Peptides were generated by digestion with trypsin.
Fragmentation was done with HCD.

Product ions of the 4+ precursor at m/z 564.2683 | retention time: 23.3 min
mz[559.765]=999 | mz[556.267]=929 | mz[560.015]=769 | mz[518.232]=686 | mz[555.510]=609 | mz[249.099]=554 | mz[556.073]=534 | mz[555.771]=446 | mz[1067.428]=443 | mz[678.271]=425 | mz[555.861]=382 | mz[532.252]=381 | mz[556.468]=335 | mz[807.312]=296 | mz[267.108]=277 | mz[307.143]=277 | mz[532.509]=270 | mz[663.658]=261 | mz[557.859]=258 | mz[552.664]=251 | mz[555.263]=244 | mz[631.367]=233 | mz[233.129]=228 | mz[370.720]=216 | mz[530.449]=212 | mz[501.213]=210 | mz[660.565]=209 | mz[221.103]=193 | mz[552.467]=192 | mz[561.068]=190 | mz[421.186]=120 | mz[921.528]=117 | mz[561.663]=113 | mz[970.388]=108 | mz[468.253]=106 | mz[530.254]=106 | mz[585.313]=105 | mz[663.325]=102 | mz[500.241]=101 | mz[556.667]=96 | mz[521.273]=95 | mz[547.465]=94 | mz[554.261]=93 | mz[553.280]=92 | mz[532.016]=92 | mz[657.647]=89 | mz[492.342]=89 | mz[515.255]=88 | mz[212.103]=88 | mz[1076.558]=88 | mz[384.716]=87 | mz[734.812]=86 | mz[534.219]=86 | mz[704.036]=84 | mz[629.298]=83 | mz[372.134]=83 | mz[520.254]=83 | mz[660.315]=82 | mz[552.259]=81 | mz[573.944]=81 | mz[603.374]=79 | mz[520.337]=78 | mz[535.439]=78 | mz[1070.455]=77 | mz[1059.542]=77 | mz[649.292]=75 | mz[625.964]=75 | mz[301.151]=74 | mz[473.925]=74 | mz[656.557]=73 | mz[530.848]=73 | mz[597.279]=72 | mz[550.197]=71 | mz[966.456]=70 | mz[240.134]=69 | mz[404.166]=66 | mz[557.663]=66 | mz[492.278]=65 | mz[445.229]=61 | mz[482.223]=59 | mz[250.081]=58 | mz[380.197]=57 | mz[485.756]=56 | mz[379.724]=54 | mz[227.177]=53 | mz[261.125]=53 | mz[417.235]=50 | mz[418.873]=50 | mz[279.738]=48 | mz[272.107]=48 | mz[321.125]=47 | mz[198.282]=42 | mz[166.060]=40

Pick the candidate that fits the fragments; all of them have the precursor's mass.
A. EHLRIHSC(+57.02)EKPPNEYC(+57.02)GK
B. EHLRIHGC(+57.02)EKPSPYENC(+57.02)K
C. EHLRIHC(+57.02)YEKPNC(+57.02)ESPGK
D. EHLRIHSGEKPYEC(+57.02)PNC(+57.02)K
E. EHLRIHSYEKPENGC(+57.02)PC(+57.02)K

Answer: D (EHLRIHSGEKPYEC(+57.02)PNC(+57.02)K). Matched ions (b and y): 4 for A, 6 for B, 5 for C, 14 for D and 5 for E.

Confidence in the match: 0.99
Ions assigned:
559.765 → precursor-H2O++++
560.015 → precursor-NH3++++
518.232 → y4
249.099 → b2-H2O
1067.428 → y8
678.271 → y5
807.312 → y6
267.108 → b2
307.143 → y2
631.367 → b5-H2O
501.213 → y4-NH3
421.186 → y3
970.388 → y7
585.313 → b10-H2O++
663.325 → y16+++
521.273 → b9-H2O++
384.716 → b6-H2O++
734.812 → y12++
534.219 → y8++
372.134 → internal C(+57.02)PN
520.337 → internal HLRI
1059.542 → b9
550.197 → internal PYEC(+57.02)
404.166 → y6++
380.197 → b3